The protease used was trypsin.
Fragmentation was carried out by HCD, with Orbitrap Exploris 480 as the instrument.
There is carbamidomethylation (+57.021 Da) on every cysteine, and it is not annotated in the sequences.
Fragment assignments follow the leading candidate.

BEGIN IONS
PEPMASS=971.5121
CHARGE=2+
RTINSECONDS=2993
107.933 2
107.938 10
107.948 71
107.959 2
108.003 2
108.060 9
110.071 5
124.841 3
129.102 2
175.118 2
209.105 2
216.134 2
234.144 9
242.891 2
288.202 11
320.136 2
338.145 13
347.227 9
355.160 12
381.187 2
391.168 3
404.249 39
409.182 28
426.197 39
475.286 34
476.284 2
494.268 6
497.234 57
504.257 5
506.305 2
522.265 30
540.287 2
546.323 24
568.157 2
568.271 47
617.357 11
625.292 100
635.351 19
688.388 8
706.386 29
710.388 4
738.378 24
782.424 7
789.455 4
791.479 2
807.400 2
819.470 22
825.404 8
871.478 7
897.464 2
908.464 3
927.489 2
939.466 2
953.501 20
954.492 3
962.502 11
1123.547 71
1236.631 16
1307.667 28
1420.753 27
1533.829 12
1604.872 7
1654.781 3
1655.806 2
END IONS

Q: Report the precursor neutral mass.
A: 1941.010 Da, the result of (m/z minus 1.00728) times 2.

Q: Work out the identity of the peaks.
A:
175.118 y1
288.202 y2
540.287 y4
782.424 y6
1123.547 y9
1236.631 y10
1307.667 y11
1420.753 y12
1533.829 y13
1604.872 y14
338.145 b3
409.182 b4
522.265 b5
635.351 b6
706.386 b7
819.470 b8
320.136 b3-H2O
391.168 b4-H2O
504.257 b5-H2O
381.187 a4
494.268 a5
791.479 a8
962.502 parent-H2O++
110.071 H immonium

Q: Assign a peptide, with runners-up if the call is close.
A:
1. EAHAIIAIPEDNKHDLR (secure, 98%)

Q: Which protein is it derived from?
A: Cytosol non-specific dipeptidase (pepD_1, A0A6N2TBZ6, Bacteroides intestinalis), residues 260 to 276; the same sequence is also encoded elsewhere (other genes: 6).

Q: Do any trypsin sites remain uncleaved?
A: The number of missed sites is 1: after K13.